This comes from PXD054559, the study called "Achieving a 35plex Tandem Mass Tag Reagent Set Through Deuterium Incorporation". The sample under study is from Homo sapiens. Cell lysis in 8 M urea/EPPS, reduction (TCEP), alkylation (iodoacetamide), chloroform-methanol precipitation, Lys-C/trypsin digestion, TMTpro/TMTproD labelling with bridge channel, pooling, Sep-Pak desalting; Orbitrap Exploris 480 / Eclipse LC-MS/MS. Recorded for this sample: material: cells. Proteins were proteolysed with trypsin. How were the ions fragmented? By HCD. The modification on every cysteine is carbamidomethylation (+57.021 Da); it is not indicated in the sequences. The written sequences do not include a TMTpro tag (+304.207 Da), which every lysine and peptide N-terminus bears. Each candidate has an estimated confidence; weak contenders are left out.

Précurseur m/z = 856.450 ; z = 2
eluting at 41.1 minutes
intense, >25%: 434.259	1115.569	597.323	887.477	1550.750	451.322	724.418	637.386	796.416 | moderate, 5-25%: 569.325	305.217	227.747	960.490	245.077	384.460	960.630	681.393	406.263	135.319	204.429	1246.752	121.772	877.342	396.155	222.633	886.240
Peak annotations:
451.322: y1
637.386: y3
724.418: y4
887.477: y5
1115.569: y7
434.259: b1
597.323: b2
406.263: a1
569.325: a2
305.217: intact tag
Ranking:
* EYPMYSGEK (99%)
Calculated mass: 1710.8784 Da; Bonds covered: 6 of 8; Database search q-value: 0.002; Source protein: All-trans-retinol 13,14-reductase (RETSAT, Q6NUM9); Position in protein: 166-174; Species: Homo sapiens; Precursor neutral mass: 1710.885 Da; Residues the ladder does not order: P3-M4, G7-E8